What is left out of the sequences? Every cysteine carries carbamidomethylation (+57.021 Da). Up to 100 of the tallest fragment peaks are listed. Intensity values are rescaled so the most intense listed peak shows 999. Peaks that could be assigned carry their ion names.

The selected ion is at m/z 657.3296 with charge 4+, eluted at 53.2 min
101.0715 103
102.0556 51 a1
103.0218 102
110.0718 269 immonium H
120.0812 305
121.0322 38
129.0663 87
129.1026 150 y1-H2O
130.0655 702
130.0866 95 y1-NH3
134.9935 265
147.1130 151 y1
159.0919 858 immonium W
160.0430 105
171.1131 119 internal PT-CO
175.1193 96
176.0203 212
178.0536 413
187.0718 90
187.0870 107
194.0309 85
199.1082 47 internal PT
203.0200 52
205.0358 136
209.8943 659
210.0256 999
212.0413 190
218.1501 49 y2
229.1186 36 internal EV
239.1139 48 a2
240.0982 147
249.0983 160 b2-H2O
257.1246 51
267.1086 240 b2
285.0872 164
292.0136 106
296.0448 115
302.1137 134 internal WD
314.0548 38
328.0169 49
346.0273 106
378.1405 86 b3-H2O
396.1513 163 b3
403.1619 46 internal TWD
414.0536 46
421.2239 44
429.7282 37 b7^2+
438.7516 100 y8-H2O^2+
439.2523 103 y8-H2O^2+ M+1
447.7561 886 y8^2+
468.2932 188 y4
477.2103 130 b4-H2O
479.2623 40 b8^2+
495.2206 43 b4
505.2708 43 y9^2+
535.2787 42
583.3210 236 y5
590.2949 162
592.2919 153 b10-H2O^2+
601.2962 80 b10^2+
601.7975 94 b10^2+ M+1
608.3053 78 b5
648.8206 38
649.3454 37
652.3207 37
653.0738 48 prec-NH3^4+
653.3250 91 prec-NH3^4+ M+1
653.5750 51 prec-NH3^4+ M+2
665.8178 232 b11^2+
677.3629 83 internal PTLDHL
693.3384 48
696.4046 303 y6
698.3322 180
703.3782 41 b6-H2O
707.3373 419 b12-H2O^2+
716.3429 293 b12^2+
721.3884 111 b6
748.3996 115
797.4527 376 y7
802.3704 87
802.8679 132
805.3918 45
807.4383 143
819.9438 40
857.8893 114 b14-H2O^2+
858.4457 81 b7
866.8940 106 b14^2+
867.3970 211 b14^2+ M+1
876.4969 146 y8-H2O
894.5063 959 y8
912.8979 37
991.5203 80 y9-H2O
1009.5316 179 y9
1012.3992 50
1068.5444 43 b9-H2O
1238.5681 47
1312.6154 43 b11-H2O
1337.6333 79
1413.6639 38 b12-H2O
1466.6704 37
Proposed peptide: EHEVLIHVEDETWDPTLDHLAK
Reliability: near certain
Modified residues: none
Theoretical neutral mass: 2625.2711 Da
Precursor mass error: +6.9 ppm
Explained intensity: 56%
Bonds covered: 18 of 21
Protein match: Bifunctional 3'-5' exonuclease/ATP-dependent helicase WRN (WRN, Q14191)
Residues: 335-356
Neutral mass: 2625.289 Da

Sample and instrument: The sample was taken from Homo sapiens. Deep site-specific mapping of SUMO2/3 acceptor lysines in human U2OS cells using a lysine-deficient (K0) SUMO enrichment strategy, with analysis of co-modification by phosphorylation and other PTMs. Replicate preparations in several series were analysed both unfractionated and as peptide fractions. Sample conditions: strain: U2OS; material: cells; method: Q Exactive HF; fraction: F2. The protease here was trypsin. Fragmentation: HCD.